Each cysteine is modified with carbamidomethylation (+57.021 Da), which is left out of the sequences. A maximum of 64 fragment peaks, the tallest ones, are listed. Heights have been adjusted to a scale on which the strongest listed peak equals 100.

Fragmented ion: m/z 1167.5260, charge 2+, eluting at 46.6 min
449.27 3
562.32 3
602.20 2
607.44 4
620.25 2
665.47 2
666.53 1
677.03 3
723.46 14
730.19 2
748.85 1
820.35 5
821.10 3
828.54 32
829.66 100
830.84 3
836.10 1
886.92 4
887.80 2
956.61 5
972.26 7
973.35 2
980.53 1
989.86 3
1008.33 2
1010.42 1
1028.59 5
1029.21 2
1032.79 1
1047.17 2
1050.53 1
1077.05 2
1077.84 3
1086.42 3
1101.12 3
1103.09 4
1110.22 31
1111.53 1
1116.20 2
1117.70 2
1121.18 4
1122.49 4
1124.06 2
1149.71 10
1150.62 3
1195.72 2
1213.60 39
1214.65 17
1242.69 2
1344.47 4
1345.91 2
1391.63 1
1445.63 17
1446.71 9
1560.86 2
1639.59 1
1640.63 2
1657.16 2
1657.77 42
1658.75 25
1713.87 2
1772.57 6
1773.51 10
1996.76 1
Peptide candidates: {"DYLGIDPDTMPCKPETYRY": 0.99}
Chemical formula: C103H152N24O34S2; Monoisotopic mass: 2333.0344 Da; Matched intensity: 76%; Bond coverage: 12 of 18; Residues whose order the peaks leave open: L3-G4, P7-D8, P11-C12, P14-E15, T16-R18
Marked peaks:
ion	m/z
y4	602.20
y6	828.54
y7	956.61
y9	1213.60
y9^2	607.44
y10	1344.47
y11	1445.63
y11^2	723.46
y13	1657.77
y13^2	829.66
y14^2	886.92
y17^2	1028.59
y18^2	1110.22
b4	449.27
b5	562.32
b18^2	1077.05
y13-H2O^2	820.35
y18-H2O^2	1101.12
y9+i	1214.65
y11+i	1446.71
y13+i	1658.75

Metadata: The sample: organism: Thraustochytrium sp; strain: ATCC 26185; material: cells; treatment: NaCl 0 g/L. Protease: trypsin. Fragmentation mode: CID. Fragment masses are of low resolution, good to about 0.5 m/z.